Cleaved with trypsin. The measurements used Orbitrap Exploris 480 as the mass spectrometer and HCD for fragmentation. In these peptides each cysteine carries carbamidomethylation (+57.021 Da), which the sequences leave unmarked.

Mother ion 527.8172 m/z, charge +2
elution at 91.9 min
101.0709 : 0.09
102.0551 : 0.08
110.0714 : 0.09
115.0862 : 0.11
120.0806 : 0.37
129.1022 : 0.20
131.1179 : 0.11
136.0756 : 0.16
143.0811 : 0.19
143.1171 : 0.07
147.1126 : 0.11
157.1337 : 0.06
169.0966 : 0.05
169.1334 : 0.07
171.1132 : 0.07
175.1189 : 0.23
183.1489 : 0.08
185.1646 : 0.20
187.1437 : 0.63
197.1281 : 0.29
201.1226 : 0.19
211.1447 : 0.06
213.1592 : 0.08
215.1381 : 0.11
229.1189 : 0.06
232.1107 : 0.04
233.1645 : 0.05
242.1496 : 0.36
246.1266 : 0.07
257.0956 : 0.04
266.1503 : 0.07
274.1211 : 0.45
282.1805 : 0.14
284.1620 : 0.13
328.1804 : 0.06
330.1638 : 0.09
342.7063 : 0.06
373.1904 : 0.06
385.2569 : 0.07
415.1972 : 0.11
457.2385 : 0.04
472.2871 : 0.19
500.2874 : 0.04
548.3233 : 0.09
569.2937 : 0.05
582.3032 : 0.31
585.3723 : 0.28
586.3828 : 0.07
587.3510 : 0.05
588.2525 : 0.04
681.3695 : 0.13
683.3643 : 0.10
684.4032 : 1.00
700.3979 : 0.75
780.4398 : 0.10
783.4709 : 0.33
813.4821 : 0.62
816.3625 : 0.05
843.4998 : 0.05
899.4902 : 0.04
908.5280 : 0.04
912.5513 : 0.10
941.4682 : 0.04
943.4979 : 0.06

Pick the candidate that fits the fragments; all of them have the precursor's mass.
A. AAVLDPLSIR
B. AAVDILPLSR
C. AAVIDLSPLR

C fits best. Matched ions (b and y): 7 for A, 7 for B and 9 for C.

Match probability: 99%
Marked peaks: 175.12 is y1; 385.26 is y3; 472.29 is y4; 585.37 is y5; 700.40 is y6; 813.48 is y7; 912.55 is y8; 143.08 is b2; 242.15 is b3; 115.09 is a2
Looks chimeric with: TLDIGGDKVVPYFR (3+, m/z 527.29): 215.14 is b2; 330.16 is b3; 582.30 is y4; 681.37 is y5; 780.44 is y6; 908.53 is y7